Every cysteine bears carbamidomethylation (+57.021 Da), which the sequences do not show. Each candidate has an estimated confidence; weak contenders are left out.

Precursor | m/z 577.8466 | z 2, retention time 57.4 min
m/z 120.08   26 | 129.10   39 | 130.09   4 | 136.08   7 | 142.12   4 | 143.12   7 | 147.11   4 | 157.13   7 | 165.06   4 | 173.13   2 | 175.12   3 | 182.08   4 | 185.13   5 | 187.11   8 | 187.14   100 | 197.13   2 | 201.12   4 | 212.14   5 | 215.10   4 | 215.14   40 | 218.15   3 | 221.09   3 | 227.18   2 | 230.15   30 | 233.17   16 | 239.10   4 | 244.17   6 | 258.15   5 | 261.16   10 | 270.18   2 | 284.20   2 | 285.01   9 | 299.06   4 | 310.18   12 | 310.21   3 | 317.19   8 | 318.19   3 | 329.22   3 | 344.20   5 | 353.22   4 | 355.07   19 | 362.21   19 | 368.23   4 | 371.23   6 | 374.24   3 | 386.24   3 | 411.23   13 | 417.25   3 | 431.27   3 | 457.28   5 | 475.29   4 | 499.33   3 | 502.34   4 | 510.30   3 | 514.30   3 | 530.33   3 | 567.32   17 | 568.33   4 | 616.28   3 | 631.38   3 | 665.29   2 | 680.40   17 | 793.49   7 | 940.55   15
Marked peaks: [(182.08, "y1 +Y"), (310.18, "y2 +K"), (411.23, "y3 +T"), (510.30, "y4 +V"), (567.32, "y5 +G"), (680.40, "y6 +L"), (793.49, "y7 +L"), (940.55, "y8 +F"), (215.14, "b2 +TL"), (362.21, "b3 +F"), (475.29, "b4 +L"), (197.13, "b2-H2O"), (344.20, "b3-H2O"), (457.28, "b4-H2O"), (187.14, "a2"), (173.13, "internal-VT-CO"), (201.12, "internal-VT"), (212.14, "internal-TK-H2O"), (227.18, "internal-LL"), (230.15, "internal-TK"), (233.17, "internal-LF-CO"), (258.15, "internal-GVT"), (261.16, "internal-LF"), (270.18, "internal-LGV"), (284.20, "internal-LLG"), (371.23, "internal-LGVT"), (374.24, "internal-LFL"), (386.24, "internal-GVTK"), (431.27, "internal-FLLG"), (120.08, "imm F"), (136.08, "imm Y")]
Leading candidate: TLFLLGVTKY
Match confidence: very high
Elemental formula: C57H91N11O14
Calculated monoisotopic mass: 1153.6747 Da
Error: +3.4 ppm
Intensity explained: 68%
Residues whose order the peaks leave open: T1-L2

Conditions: The sample was taken from Homo sapiens. Fragmentation: HCD.